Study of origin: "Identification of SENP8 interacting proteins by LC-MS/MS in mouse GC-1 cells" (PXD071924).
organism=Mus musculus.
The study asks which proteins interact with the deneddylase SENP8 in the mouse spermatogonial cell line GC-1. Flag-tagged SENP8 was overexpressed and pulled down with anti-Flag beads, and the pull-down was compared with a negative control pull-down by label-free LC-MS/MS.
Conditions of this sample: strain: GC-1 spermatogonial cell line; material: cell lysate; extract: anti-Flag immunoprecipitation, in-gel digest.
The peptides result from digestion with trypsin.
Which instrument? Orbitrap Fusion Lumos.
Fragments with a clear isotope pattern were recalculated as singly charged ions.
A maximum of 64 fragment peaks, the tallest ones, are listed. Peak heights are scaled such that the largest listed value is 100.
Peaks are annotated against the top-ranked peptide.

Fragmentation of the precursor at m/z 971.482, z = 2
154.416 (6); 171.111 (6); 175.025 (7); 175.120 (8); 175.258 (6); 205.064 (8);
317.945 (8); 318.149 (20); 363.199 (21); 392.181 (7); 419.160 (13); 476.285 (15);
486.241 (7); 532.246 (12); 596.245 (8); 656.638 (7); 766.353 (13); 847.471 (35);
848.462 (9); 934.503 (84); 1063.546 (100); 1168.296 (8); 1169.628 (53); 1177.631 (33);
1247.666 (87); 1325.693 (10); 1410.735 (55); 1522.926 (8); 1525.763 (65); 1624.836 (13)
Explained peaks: 175.12 y1+ +R | 363.20 y3+ +ST | 476.29 y4+ +I | 847.47 y9+ | 934.50 y10+ +S | 1063.55 y11+ +E | 1247.67 y13+ +AL | 1410.74 y14+ +Y | 1525.76 y15+ +D | 1624.84 y16+ +V | 171.11 b2+ +IG | 318.15 b3+ +M[Oxidation] | 532.25 b5+ +VD | 766.35 b7+ +YA | 205.06 int GM[Oxidation] | 419.16 int GM[Oxidation]VD
Best candidate: IGM[Oxidation]VDYALESGGASVISTR (prob. 99%)
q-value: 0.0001